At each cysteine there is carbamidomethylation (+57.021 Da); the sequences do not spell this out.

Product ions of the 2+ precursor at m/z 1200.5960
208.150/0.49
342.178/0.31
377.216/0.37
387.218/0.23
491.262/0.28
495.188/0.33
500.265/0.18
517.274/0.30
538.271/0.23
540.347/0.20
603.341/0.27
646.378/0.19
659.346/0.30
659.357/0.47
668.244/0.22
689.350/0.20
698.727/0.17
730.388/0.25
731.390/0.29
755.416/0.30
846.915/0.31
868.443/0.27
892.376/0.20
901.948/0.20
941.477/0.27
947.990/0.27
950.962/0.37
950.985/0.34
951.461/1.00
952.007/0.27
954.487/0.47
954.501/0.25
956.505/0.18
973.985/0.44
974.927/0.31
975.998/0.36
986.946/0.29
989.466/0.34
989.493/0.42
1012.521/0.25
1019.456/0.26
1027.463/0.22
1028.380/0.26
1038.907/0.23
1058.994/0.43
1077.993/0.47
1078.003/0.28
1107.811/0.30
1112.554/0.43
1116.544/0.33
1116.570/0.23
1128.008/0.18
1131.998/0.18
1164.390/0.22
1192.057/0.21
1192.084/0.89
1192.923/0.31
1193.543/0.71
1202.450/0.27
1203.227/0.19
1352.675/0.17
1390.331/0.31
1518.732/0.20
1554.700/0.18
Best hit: GIINGLGEEAGTGEICVAGPQVMK (0.90)
Modified residues: only the fixed ones | Error: -2.1 ppm | Intensity explained: 20% | Cleavages seen: 7 of 23 | Source protein: Acetyl-coenzyme A synthetase (NEF87_003461, A0ABY6HX68) | Protein positions: 422-445 | Stretches of unproven order: G1-I3, N4-A10, G11-T12, G13-I15, C16-V17, G19-Q21, V22-K24
Peaks accounted for:
208.150/0.49 <unknown>
342.178/0.31 <unknown>
377.216/0.37 <y3+>
387.218/0.23 <unknown>
491.262/0.28 <unknown>
495.188/0.33 <unknown>
500.265/0.18 <unknown>
517.274/0.30 <unknown>
538.271/0.23 <unknown>
540.347/0.20 <unknown>
603.341/0.27 <unknown>
646.378/0.19 <unknown>
659.346/0.30 <unknown>
659.357/0.47 <y6+>
668.244/0.22 <unknown>
689.350/0.20 <unknown>
698.727/0.17 <unknown>
730.388/0.25 <y7+>
731.390/0.29 <unknown>
755.416/0.30 <unknown>
846.915/0.31 <unknown>
868.443/0.27 <unknown>
892.376/0.20 <unknown>
901.948/0.20 <unknown>
941.477/0.27 <unknown>
947.990/0.27 <unknown>
950.962/0.37 <unknown>
950.985/0.34 <unknown>
951.461/1.00 <unknown>
952.007/0.27 <unknown>
954.487/0.47 <b10+>
954.501/0.25 <unknown>
956.505/0.18 <unknown>
973.985/0.44 <unknown>
974.927/0.31 <unknown>
975.998/0.36 <unknown>
986.946/0.29 <unknown>
989.466/0.34 <unknown>
989.493/0.42 <y9+>
1012.521/0.25 <unknown>
1019.456/0.26 <unknown>
1027.463/0.22 <unknown>
1028.380/0.26 <unknown>
1038.907/0.23 <unknown>
1058.994/0.43 <y21++>
1077.993/0.47 <unknown>
1078.003/0.28 <unknown>
1107.811/0.30 <unknown>
1112.554/0.43 <b12+>
1116.544/0.33 <unknown>
1116.570/0.23 <unknown>
1128.008/0.18 <unknown>
1131.998/0.18 <unknown>
1164.390/0.22 <unknown>
1192.057/0.21 <unknown>
1192.084/0.89 <p-NH3++>
1192.923/0.31 <unknown>
1193.543/0.71 <unknown>
1202.450/0.27 <unknown>
1203.227/0.19 <unknown>
1352.675/0.17 <unknown>
1390.331/0.31 <unknown>
1518.732/0.20 <unknown>
1554.700/0.18 <b16-NH3+>

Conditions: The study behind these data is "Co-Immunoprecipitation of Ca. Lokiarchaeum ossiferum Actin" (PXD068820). Species of origin: Candidatus Lokiarchaeum ossiferum. The sample: material: formaldehyde-crosslinked cell lysate; treatment: anti-Lokiactin antibody pull-down; extract: immunoprecipitation, on-bead digest. Proteolysis was carried out with trypsin. The data come from timsTOF HT.